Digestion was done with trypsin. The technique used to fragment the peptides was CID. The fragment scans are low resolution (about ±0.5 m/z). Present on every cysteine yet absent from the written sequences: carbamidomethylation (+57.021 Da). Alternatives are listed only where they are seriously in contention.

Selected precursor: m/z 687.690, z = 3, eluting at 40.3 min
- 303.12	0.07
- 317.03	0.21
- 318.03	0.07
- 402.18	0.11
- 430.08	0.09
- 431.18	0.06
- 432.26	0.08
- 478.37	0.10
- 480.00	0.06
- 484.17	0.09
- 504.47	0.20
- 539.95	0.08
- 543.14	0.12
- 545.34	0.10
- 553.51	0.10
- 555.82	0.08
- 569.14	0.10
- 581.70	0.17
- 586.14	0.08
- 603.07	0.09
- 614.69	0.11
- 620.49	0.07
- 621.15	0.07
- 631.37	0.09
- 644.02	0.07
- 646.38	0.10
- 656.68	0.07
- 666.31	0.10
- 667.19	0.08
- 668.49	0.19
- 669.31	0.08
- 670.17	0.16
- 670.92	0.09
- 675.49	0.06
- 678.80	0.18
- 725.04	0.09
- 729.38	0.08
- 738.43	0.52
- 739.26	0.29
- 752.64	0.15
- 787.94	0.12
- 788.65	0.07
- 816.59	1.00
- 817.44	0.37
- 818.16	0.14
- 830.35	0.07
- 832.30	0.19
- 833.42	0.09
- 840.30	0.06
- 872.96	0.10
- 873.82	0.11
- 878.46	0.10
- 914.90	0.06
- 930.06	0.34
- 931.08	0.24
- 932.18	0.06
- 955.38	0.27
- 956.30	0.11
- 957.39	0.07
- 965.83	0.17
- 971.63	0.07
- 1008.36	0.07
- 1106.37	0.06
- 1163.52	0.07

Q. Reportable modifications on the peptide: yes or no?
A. Negative.

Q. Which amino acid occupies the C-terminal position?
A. That is arginine (R).

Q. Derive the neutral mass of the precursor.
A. The calculation (m/z − 1.00728) × 3 returns 2060.048 Da.

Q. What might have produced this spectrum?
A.
1. IRRDALDDESSSLVTLDR | fairly high

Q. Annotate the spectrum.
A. b(8) at 955.38, y(4) at 504.47, b(9)²⁺ at 543.14, b(8) 13C at 956.30, b(8)²⁺ at 478.37, y(10) at 1106.37, b(7) at 840.30

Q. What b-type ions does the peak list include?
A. b7, b8 and b9.